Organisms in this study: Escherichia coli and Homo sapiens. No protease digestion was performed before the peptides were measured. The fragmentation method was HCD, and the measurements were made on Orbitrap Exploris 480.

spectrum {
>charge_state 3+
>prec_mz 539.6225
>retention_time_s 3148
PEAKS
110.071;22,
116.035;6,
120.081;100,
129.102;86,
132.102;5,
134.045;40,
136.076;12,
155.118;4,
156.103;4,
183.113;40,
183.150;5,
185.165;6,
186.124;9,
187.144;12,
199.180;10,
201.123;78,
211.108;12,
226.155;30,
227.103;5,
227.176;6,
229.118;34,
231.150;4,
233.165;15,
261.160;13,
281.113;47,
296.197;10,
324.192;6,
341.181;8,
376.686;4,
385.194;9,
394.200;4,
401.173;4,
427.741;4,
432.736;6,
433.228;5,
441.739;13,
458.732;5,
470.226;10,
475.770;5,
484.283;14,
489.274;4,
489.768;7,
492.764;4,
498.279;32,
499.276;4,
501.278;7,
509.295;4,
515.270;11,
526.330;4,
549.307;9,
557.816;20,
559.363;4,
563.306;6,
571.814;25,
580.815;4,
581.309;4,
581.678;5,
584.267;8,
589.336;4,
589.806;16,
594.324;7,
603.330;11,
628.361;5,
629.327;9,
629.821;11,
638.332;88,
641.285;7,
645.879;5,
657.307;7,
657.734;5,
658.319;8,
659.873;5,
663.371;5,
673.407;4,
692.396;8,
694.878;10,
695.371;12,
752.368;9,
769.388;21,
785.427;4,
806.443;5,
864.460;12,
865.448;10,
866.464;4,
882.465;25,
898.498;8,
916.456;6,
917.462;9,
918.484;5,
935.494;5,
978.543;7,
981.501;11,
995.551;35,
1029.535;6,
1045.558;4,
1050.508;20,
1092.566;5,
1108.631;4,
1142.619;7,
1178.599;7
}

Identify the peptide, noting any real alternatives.
EVIPKDENGKILFD, 99%

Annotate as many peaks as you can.
134.045 = y1 | 281.113 = y2 | 394.200 = y3 | 692.396 = y6 | 806.443 = y7 | 935.494 = y8 | 1050.508 = y9 | 1178.599 = y10 | 589.806 = y10(2+) | 638.332 = y11(2+) | 694.878 = y12(2+) | 229.118 = b2 | 116.035 = y1-H2O | 489.274 = y4-H2O | 917.462 = y8-H2O | 629.327 = y11-H2O(2+) | 629.821 = y11-NH3(2+) | 211.108 = b2-H2O | 324.192 = b3-H2O | 1092.566 = b10-H2O | 603.330 = b11-H2O(2+) | 659.873 = b12-H2O(2+) | 201.123 = a2 | 186.124 = internal GK | 199.180 = internal IL-CO | 226.155 = internal PK | 227.176 = internal IL | 233.165 = internal LF-CO | 261.160 = internal LF | 341.181 = internal PKD | 470.226 = internal PKDE | 584.267 = internal PKDEN | 641.285 = internal PKDENG | 120.081 = Imm-F

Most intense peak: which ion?
The peak at m/z 120.081 comes from Imm-F, that is, the immonium ion of phenylalanine.

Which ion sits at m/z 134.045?
You are looking at y1 at m/z 134.045, which corresponds to the last residue (D), charge 1+.